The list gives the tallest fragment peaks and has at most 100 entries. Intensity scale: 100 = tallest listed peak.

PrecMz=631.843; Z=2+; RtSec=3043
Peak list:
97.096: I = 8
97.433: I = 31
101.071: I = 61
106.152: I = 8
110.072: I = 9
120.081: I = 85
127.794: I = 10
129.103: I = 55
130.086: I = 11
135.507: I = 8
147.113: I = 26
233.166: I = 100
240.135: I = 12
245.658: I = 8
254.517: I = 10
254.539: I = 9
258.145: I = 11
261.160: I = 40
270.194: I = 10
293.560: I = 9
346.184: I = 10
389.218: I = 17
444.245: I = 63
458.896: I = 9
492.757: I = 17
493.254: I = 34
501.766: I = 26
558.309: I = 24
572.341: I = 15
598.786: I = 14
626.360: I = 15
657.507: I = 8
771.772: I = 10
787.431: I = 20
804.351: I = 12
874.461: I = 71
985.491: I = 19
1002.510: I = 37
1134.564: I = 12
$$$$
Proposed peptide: FLQSSQKPAEK, secure, 99%
Modifications: none; Molecular formula: C56H91N15O18; Calculated monoisotopic mass: 1261.6667 Da; Matched intensity: 73%; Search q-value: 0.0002; Protein: Paraneoplastic antigen-like protein 5 (Pnma5, Q5DTT8); Stretches of unproven order: S5-Q6, P8-E10
Interpreted peaks: 147.113 is y1 +K; 444.245 is y4 +PAE; 572.341 is y5 +K; 787.431 is y7 +SQ; 874.461 is y8 +S; 501.766 is y9^2 +Q; 558.309 is y10^2 +L; 261.160 is b2 +FL; 389.218 is b3 +Q; 129.103 is y1-H2O; 130.086 is y1-NH3; 258.145 is y2-H2O; 985.491 is y9-NH3; 492.757 is y9-H2O^2; 493.254 is y9-NH3^2; 233.166 is a2; 101.071 is imm Q; 120.081 is imm F

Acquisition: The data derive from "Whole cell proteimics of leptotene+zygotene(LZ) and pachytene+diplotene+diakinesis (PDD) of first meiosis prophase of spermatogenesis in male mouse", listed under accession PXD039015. The sample was taken from Mus musculus. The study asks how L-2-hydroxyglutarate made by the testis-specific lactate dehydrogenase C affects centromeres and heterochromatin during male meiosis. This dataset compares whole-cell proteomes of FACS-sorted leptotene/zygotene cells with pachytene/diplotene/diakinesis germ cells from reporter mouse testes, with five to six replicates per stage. The proteins underwent trypsin digestion. MS2 spectra: HCD, acquired on Q Exactive Plus.